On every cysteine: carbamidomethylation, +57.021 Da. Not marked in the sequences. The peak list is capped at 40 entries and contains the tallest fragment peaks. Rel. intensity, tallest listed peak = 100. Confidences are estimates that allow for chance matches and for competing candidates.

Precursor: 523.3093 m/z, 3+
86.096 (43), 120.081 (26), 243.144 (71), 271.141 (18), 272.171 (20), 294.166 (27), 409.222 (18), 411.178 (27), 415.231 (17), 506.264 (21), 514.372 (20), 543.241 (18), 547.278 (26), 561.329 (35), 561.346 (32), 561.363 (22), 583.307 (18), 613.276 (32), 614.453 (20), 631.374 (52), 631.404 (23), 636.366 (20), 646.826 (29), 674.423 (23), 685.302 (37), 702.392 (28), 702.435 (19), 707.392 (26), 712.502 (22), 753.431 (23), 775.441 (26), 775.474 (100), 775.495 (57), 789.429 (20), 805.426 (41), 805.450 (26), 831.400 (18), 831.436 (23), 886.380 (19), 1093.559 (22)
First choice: IVLQGNQLAALTQAK [tentative, 60%]; another sequence or form [tentative, 40%]
Assigned peaks:
86.10  imm. L/I
631.37  y6
753.43  b7

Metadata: Sample source (organism): Homo sapiens. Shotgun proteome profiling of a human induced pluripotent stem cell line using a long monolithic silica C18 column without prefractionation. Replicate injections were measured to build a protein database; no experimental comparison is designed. Conditions of this sample: material: induced pluripotent stem cells; strain: 32R1-P32. Protease: trypsin. Instrument used: TripleTOF 5600.